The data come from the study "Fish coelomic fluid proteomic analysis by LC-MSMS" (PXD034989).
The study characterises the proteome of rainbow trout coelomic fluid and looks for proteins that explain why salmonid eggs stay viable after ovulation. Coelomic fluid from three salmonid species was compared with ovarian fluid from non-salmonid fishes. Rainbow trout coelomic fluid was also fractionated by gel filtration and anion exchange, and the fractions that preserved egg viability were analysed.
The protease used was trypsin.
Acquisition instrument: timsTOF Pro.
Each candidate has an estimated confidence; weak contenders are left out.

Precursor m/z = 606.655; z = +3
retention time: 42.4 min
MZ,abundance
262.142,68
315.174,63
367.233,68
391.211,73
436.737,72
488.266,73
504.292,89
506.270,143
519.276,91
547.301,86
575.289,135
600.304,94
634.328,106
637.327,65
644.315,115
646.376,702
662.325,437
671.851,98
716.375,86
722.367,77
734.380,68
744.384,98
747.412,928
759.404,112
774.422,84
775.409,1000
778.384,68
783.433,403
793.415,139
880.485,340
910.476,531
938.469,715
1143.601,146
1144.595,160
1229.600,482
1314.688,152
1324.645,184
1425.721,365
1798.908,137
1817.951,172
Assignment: ASRPYSIYPHGLTIDK
Estimated probability: 99%
Modifications: none; Intensity explained: 76%; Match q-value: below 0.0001
Matched peaks: 262.142 y2, 646.376 y6, 783.433 y7, 880.485 y8, 315.174 b3, 575.289 b5, 662.325 b6, 775.409 b7, 938.469 b8, 1229.600 b11, 671.851 b12++, 722.367 b13++, 644.315 b6-H2O, 1425.721 b13-H2O, 634.328 a6, 747.412 a7, 910.476 a8, 1817.951 precursor, 506.270 int. PHGLT